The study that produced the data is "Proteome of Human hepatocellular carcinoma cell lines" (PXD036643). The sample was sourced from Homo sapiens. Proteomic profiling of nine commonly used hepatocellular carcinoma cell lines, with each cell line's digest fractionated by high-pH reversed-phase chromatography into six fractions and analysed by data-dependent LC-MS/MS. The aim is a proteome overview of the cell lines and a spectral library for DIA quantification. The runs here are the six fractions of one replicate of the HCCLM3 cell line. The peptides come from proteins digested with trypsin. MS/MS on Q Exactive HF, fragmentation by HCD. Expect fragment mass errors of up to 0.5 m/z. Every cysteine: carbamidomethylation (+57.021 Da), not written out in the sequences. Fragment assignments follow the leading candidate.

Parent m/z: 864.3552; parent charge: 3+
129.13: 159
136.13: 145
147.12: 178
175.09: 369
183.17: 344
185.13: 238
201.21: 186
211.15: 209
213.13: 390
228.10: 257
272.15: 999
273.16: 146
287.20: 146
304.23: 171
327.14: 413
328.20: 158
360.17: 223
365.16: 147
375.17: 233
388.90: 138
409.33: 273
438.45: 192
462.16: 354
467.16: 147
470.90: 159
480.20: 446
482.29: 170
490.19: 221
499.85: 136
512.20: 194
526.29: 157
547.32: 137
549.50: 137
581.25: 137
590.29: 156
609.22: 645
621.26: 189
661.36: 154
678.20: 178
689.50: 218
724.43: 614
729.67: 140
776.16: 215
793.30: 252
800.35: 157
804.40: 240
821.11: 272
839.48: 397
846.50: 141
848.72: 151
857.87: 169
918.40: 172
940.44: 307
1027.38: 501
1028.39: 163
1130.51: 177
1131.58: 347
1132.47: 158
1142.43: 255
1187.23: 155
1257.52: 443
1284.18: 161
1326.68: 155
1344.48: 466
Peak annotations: y(1) +R at 175.09, y(2) +P at 272.15, y(3) +H at 409.33, y(4) +A at 480.20, y(5) +E at 609.22, y(6) +D at 724.43, y(7) +D at 839.48, y(8) +T at 940.44, y(8)(2+) at 470.90, y(9) +S at 1027.38, y(10) +D at 1142.43, y(11) +D at 1257.52, y(12) +S at 1344.48, y(13)(2+) +N at 729.67, b(2) +IN at 228.10, y(4)-H2O at 462.16, b(2)-NH3 at 211.15, imm(Y) at 136.13, y(9) isotope at 1028.39
Leading candidate: INPDNYGMDLNSDDSTDDEAHPR
Certainty: very strong, 99%
Elemental formula: C104H155N31O45S
Calculated monoisotopic mass: 2590.0514 Da
Precursor mass error: -2.9 ppm
Backbone bonds with an ion: 14 of 22